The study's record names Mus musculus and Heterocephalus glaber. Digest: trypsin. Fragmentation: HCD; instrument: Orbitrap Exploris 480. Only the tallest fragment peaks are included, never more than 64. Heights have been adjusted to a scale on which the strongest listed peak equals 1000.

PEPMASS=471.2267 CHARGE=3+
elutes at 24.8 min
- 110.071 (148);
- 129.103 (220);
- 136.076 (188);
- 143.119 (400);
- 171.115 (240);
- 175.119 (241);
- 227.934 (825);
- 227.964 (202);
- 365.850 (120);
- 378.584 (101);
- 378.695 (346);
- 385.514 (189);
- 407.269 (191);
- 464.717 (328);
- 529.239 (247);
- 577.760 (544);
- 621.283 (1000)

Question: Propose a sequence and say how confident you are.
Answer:
1) AVSPEGDDRFYR | 0.99

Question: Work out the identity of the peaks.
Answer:
175.119 y1
378.695 y5++
464.717 y7++
529.239 y8++
577.760 y9++
385.514 y9+++
621.283 y10++
171.115 b2
143.119 a2
136.076 immonium Y